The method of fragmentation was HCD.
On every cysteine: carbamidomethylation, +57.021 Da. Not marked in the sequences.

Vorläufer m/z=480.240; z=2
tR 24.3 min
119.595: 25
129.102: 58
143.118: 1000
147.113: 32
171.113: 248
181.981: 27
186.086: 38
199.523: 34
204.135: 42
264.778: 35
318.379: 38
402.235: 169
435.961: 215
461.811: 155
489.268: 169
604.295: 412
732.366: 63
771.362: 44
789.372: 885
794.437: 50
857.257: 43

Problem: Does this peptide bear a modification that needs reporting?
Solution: No, there is none to report.

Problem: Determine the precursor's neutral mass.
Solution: By the relation M = (m/z − 1.00728) × 2, M is 958.465 Da.

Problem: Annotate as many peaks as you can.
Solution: 129.102 (y1-H2O), 143.118 (a2), 147.113 (y1), 171.113 (b2), 186.086 (int GQ), 204.135 (y2), 402.235 (y4), 489.268 (y5), 604.295 (y6), 771.362 (y8-H2O), 789.372 (y8)

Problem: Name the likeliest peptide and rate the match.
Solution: GIGQDSPTGK (confidence 90%)

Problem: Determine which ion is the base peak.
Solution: m/z 143.118 is assigned as a2, that is, the first 2 residues (GI), charge 1+, minus CO.

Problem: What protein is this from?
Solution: Heat shock 70 kDa protein 14 (HSPA14, Q0VDF9), residues 181 to 190.

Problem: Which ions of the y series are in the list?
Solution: y1, y2, y4, y5, y6 and y8.

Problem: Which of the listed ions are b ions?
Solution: b2.